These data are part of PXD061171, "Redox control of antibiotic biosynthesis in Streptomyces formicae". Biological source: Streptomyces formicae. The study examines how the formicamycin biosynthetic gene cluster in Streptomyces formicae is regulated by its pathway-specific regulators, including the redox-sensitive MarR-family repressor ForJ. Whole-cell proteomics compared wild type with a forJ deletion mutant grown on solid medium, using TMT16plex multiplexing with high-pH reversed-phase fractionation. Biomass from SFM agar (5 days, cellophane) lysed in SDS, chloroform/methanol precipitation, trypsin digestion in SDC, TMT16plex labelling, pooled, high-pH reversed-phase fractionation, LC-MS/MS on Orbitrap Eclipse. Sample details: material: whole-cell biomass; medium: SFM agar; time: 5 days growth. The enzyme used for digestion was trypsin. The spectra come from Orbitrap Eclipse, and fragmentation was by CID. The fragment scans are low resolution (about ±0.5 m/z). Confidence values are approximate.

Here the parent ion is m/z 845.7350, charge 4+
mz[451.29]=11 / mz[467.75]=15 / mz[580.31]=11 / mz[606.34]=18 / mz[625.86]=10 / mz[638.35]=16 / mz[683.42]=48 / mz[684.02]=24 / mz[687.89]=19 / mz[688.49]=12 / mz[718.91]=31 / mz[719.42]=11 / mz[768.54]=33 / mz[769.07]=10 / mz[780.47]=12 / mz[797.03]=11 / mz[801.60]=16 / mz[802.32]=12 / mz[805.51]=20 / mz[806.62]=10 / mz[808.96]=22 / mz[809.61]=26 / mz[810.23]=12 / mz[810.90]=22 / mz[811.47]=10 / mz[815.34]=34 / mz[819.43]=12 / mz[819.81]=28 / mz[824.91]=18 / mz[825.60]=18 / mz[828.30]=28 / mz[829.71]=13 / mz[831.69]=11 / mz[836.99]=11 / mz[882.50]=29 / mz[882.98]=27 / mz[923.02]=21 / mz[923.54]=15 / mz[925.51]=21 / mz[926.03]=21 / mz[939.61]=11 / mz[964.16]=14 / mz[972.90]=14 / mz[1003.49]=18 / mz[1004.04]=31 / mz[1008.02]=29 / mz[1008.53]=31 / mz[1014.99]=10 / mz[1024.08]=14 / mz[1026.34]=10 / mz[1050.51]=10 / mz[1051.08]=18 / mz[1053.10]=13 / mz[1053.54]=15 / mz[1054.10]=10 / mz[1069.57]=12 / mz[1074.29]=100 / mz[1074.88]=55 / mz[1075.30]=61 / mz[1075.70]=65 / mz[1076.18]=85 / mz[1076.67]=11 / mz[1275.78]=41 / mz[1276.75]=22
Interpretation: (+304.21)-ADDVK(+304.21)LDAVLDLEVPEDEVVK(+304.21)R [firm, 99%]
Modifications: a TMTpro tag on the N-terminus, a TMTpro tag on K5 and a TMTpro tag on K21
Molecular formula: C131[13C]21H254N30[15N]6O48
Share of listed intensity explained: 27%
Organism: Streptomyces formicae
Order taken from the database: A1-D3, V4-L6, L10-D11, L12-E13, P15-E18, V19-R22
Peak assignments:
mz[451.29]=11 ? / mz[467.75]=15 ? / mz[580.31]=11 ? / mz[606.34]=18 b3+ / mz[625.86]=10 b6++ / mz[638.35]=16 ? / mz[683.42]=48 b7++ / mz[684.02]=24 ? / mz[687.89]=19 ? / mz[688.49]=12 ? / mz[718.91]=31 b8++ / mz[719.42]=11 ? / mz[768.54]=33 b9++ / mz[769.07]=10 ? / mz[780.47]=12 ? / mz[797.03]=11 ? / mz[801.60]=16 ? / mz[802.32]=12 ? / mz[805.51]=20 y4+ / mz[806.62]=10 y4+ isotope / mz[808.96]=22 y11++ / mz[809.61]=26 ? / mz[810.23]=12 ? / mz[810.90]=22 ? / mz[811.47]=10 ? / mz[815.34]=34 ? / mz[819.43]=12 ? / mz[819.81]=28 ? / mz[824.91]=18 ? / mz[825.60]=18 ? / mz[828.30]=28 ? / mz[829.71]=13 ? / mz[831.69]=11 ? / mz[836.99]=11 ? / mz[882.50]=29 b11++ / mz[882.98]=27 ? / mz[923.02]=21 y13++ / mz[923.54]=15 ? / mz[925.51]=21 ? / mz[926.03]=21 ? / mz[939.61]=11 ? / mz[964.16]=14 ? / mz[972.90]=14 y14++ / mz[1003.49]=18 ? / mz[1004.04]=31 b13++ / mz[1008.02]=29 ? / mz[1008.53]=31 y15++ / mz[1014.99]=10 ? / mz[1024.08]=14 ? / mz[1026.34]=10 ? / mz[1050.51]=10 ? / mz[1051.08]=18 ? / mz[1053.10]=13 b14++ / mz[1053.54]=15 ? / mz[1054.10]=10 ? / mz[1069.57]=12 ? / mz[1074.29]=100 ? / mz[1074.88]=55 ? / mz[1075.30]=61 ? / mz[1075.70]=65 ? / mz[1076.18]=85 ? / mz[1076.67]=11 ? / mz[1275.78]=41 y8+ / mz[1276.75]=22 y8+ isotope